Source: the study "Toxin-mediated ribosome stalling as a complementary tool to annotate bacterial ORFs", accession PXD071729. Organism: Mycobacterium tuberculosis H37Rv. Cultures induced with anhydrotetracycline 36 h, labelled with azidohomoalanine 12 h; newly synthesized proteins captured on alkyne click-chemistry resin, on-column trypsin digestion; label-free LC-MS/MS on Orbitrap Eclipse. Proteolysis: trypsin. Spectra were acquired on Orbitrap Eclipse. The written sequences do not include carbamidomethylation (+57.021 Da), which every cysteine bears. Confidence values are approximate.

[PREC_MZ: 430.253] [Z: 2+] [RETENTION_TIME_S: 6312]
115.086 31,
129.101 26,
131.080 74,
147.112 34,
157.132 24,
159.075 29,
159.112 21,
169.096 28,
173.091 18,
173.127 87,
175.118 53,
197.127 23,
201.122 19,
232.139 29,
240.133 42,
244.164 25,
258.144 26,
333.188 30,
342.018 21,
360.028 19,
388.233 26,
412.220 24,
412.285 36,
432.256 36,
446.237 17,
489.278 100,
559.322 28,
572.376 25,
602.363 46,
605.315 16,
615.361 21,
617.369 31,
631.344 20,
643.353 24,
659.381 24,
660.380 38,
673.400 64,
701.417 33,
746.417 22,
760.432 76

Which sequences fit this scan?
VSALTAAAR
Confidence: 0.99
Could also be: -

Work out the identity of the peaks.
ion	m/z
a2	159.11
b2-H2O	169.10
y1	175.12
b3-H2O	240.13
b3	258.14
y4	388.23
y5	489.28
y6	602.36
y7	673.40
y8	760.43

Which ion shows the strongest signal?
m/z 489.278 is identified as y5, representing the last 5 residues (TAAAR), charge 1+.

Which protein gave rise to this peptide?
NADH-quinone oxidoreductase subunit L (nuoL, P9WIW1), residues 543 to 551.